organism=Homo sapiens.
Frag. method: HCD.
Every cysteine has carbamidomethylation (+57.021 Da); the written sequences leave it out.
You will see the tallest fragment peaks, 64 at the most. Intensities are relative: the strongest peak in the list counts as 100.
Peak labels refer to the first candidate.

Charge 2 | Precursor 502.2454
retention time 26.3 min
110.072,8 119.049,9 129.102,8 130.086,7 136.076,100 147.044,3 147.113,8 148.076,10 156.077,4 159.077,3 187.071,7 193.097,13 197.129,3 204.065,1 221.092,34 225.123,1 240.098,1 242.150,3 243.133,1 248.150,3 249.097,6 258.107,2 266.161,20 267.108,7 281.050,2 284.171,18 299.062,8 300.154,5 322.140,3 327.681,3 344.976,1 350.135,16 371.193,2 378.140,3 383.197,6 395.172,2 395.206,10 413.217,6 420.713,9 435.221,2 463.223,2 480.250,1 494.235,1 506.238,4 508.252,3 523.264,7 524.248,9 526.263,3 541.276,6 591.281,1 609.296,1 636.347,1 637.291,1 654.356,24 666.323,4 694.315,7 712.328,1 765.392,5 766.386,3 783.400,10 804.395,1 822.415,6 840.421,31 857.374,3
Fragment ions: 147.113 [y1+], 284.171 [y2+], 413.217 [y3+], 541.276 [y4+], 654.356 [y5+], 327.681 [y5++], 783.400 [y6+], 840.421 [y7+], 420.713 [y7++], 221.092 [b2+], 350.135 [b3+], 463.223 [b4+], 591.281 [b5+], 857.374 [b7+], 129.102 [y1-H2O+], 130.086 [y1-NH3+], 266.161 [y2-H2O+], 395.206 [y3-H2O+], 523.264 [y4-H2O+], 524.248 [y4-NH3+], 636.347 [y5-H2O+], 765.392 [y6-H2O+], 383.197 [y6-H2O++], 822.415 [y7-H2O+], 193.097 [a2+], 322.140 [a3+], 435.221 [a4+], 159.077 [int. GE-CO], 187.071 [int. GE], 225.123 [int. EL-H2O], 240.098 [int. QE-H2O], 242.150 [int. LQ], 243.133 [int. EL], 249.097 [int. EH-H2O], 258.107 [int. QE], 267.108 [int. EH], 300.154 [int. GEL], 371.193 [int. ELQ], 508.252 [int. LQEH], 110.072 [immonium H], 136.076 [immonium Y]
Leading candidate: YGELQEHK (confident, 99%)
Molecular formula: C44H66N12O15 | Monoisotopic mass: 1002.4771 Da | Error: -0.8 ppm | Matched intensity: 85% | Backbone bonds with an ion: 7 of 7 | From protein: V-set and transmembrane domain-containing protein 2A (VSTM2A, Q8TAG5) | Location: 134-141 | Organism: Homo sapiens | Residues whose order the peaks leave open: none